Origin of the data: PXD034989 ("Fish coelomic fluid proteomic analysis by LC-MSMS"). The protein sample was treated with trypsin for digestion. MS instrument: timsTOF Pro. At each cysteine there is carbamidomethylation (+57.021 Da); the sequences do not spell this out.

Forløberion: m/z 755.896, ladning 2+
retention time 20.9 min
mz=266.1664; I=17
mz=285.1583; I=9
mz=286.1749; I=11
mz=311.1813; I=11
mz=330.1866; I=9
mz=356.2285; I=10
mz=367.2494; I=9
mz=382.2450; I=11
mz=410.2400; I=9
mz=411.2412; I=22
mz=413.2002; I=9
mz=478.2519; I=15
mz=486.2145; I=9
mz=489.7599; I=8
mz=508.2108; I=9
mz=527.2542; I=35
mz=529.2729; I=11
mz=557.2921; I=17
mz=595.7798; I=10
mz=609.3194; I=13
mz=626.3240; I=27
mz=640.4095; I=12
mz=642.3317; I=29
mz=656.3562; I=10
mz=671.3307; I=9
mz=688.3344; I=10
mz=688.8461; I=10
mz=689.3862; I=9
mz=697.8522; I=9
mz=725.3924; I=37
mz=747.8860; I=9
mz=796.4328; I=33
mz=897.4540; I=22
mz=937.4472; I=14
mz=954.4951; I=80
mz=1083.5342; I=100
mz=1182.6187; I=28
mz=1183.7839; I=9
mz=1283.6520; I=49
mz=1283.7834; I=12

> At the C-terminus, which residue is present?
K (lysine).

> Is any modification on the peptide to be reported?
No, none to report.

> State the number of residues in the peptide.
Residue count: 14.

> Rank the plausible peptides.
VQTVEGTAVVQDHK
Confidence in the match: 99%

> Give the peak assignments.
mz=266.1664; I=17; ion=n/a
mz=285.1583; I=9; ion=n/a
mz=286.1749; I=11; ion=n/a
mz=311.1813; I=11; ion=n/a
mz=330.1866; I=9; ion=n/a
mz=356.2285; I=10; ion=n/a
mz=367.2494; I=9; ion=n/a
mz=382.2450; I=11; ion=n/a
mz=410.2400; I=9; ion=b4-H2O
mz=411.2412; I=22; ion=n/a
mz=413.2002; I=9; ion=n/a
mz=478.2519; I=15; ion=n/a
mz=486.2145; I=9; ion=n/a
mz=489.7599; I=8; ion=n/a
mz=508.2108; I=9; ion=n/a
mz=527.2542; I=35; ion=y4
mz=529.2729; I=11; ion=n/a
mz=557.2921; I=17; ion=b5
mz=595.7798; I=10; ion=n/a
mz=609.3194; I=13; ion=n/a
mz=626.3240; I=27; ion=y5
mz=640.4095; I=12; ion=n/a
mz=642.3317; I=29; ion=y12²⁺
mz=656.3562; I=10; ion=n/a
mz=671.3307; I=9; ion=n/a
mz=688.3344; I=10; ion=n/a
mz=688.8461; I=10; ion=n/a
mz=689.3862; I=9; ion=n/a
mz=697.8522; I=9; ion=y13-NH3²⁺
mz=725.3924; I=37; ion=y6
mz=747.8860; I=9; ion=n/a
mz=796.4328; I=33; ion=y7
mz=897.4540; I=22; ion=n/a
mz=937.4472; I=14; ion=n/a
mz=954.4951; I=80; ion=y9
mz=1083.5342; I=100; ion=y10
mz=1182.6187; I=28; ion=y11
mz=1183.7839; I=9; ion=n/a
mz=1283.6520; I=49; ion=y12
mz=1283.7834; I=12; ion=n/a

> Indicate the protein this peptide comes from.
Apolipoprotein D (LOC115195459, A0A674D3Y2, Salmo trutta), residues 82 to 95.

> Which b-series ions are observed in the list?
b5.

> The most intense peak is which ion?
The ion y10 gives the peak at m/z 1083.5342; it corresponds to the last 10 residues (EGTAVVQDHK), charge 1+.